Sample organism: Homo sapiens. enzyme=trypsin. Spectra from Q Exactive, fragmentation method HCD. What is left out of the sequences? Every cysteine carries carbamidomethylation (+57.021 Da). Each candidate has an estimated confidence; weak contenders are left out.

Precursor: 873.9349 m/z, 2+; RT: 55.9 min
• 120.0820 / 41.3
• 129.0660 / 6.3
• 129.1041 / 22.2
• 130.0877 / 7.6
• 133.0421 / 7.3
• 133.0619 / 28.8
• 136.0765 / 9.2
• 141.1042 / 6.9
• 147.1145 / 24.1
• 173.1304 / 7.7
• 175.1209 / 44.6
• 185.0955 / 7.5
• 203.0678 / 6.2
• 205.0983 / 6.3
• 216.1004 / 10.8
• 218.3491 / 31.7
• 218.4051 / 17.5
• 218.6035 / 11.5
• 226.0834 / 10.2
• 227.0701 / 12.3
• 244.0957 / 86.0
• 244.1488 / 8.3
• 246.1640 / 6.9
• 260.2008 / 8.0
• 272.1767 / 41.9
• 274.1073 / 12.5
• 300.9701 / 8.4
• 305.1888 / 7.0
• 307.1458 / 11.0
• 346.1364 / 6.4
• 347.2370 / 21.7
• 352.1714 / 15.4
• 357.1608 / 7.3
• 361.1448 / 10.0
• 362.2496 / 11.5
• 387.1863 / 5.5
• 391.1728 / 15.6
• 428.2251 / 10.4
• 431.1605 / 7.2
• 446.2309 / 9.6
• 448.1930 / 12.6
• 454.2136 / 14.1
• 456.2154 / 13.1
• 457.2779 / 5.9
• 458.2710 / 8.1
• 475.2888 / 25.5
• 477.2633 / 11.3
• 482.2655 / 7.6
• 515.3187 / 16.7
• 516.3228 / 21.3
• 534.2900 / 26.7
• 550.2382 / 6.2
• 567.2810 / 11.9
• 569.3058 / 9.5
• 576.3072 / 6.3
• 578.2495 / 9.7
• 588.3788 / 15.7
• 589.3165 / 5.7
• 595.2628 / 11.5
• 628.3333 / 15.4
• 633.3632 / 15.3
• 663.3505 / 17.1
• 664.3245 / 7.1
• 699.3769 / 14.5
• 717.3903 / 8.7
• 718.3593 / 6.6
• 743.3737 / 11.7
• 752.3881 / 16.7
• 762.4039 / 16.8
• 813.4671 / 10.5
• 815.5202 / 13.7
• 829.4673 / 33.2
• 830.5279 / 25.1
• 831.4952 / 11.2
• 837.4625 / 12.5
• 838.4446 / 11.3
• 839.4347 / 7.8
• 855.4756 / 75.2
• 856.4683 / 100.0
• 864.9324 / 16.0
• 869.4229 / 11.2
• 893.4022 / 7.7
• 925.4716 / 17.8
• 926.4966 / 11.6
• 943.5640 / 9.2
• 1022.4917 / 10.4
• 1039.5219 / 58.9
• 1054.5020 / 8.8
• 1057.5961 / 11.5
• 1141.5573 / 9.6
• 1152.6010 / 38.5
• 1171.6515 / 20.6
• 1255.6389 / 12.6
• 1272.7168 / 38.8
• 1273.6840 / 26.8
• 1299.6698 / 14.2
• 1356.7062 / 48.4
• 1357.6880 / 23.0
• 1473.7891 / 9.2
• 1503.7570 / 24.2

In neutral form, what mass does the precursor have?
1745.855 Da, calculated as (m/z − 1.00728) × 2.

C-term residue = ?
Lysine, K.

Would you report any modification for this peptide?
No, there is none to report.

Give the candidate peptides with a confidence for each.
- DQFGFINYEVGDSKK (confidence 99%)

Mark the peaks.
imm. F: 120.0820
y1-H2O+: 129.1041
y1-NH3+: 130.0877
imm. Y: 136.0765
y1+: 147.1145
a2+: 216.1004
b2-H2O+: 226.0834
b2-NH3+: 227.0701
b2+: 244.0957
int FGF: 352.1714
y3+: 362.2496
b3+: 391.1728
b4-NH3+: 431.1605
b4+: 448.1930
y4+: 477.2633
y5+: 534.2900
b5+: 595.2628
y6+: 633.3632
y13-H2O++: 743.3737
y13++: 752.3881
y7+: 762.4039
p-H2O++: 864.9324
y8+: 925.4716
y9-NH3+: 1022.4917
y9+: 1039.5219
y10+: 1152.6010
y11+: 1299.6698
y12+: 1356.7062
y13+: 1503.7570

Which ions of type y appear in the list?
y1, y3, y4, y5, y6, y7, y8, y9, y10, y11, y12 and y13.

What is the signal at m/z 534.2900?
The signal at m/z 534.2900 is annotated y5+: the last 5 residues (GDSKK), charge 1+.